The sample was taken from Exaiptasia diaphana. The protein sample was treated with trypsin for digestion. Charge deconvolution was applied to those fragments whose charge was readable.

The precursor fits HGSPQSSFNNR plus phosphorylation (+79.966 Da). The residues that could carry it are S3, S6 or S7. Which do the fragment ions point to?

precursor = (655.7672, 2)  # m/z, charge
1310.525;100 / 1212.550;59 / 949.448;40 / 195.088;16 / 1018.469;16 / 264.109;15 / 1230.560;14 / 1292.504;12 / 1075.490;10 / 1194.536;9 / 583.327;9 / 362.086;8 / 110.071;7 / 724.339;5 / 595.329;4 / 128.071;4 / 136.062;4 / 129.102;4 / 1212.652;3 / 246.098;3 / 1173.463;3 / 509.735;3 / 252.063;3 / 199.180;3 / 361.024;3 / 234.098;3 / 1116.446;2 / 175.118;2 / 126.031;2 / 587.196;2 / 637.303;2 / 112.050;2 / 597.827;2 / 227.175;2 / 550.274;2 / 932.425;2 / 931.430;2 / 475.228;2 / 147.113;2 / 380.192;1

Judged by b(3) at 362.086, y(6) at 724.339 and y(8) at 949.448, the fit is to S3 and not to S6. Putting the modification on S3 matches b(3) at 362.086, y(6) at 724.339 and y(8) at 949.448; putting it on S7 does not. site: S3 | peptide: HGS(ph)PQSSFNNR.

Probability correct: 99%
Peak labels: imm. H at 110.071 | y(1) at 175.118 | b(2) at 195.088 | b(3)-H3PO4 at 264.109 | b(3) at 362.086 | y(8)^2 at 475.228 | y(9)-H3PO4^2 at 509.735 | y(4) at 550.274 | b(5) at 587.196 | y(5) at 637.303 | y(6) at 724.339 | y(8)-H2O at 931.430 | y(8)-NH3 at 932.425 | y(8) at 949.448 | y(9)-H3PO4 at 1018.469 | y(10)-H3PO4 at 1075.490 | y(9) at 1116.446 | y(10) at 1173.463 | precursor at 1310.525